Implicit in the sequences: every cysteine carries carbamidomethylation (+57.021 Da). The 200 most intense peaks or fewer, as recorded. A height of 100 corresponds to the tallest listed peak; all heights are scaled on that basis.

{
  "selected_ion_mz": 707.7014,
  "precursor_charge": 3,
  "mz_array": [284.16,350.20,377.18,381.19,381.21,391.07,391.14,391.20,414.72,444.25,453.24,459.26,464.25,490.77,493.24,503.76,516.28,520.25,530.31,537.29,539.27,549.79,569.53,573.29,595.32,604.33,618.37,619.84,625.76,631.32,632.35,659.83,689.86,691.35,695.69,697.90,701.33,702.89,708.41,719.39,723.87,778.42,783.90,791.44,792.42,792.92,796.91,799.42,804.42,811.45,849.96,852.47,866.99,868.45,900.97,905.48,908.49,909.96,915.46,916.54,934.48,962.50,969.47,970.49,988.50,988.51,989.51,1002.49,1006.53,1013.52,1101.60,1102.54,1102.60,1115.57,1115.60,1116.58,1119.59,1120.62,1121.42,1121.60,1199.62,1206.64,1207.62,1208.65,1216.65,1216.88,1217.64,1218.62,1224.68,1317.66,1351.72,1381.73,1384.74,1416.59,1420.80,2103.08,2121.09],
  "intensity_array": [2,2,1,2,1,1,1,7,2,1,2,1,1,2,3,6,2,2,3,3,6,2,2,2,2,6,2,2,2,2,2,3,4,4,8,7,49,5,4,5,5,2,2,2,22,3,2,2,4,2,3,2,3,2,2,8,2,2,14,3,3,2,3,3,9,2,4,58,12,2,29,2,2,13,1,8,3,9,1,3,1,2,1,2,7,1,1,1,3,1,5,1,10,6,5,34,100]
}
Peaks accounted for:
  2121.09 precursor
  1002.49 y7
  701.33 y5
  1101.60 b10-H2O
  792.42 b13++
  915.46 y6
  1115.57 y8
  1006.53 b9
  905.48 b8
  1116.58 y8 isotope
  391.20 y3
  503.76 b9++
  804.42 b7
  1119.59 b10
  792.92 b13++ isotope
  493.24 y7-NH3++
  900.97 b15-NH3++
  453.24 b8++
  520.25 y4-H2O
  1206.64 b11
  549.79 y8-NH3++
  988.51 b9-H2O
  783.90 b13-NH3++
  631.32 y15+++
  796.91 y12++
  1102.60 b10-H2O isotope
  1317.66 y10
Interpretation: TKVEAFQTTISK(hib)YFSER (90%)
Molecular formula: C96H149N23O31 | Error: +1.6 ppm | Backbone bonds with an ion: 10 of 16 | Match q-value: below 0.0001 | Protein: Proteasome activator complex subunit 2 (Psme2, P97372) | Location: 155-171 | Taxon: Mus musculus

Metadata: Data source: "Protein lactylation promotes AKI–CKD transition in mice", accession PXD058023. Species sampled: Mus musculus. The digesting enzyme was trypsin. Spectra were acquired on timsTOF Pro. Multiply charged fragments may be listed at their singly charged m/z, since the data were charge-deconvoluted.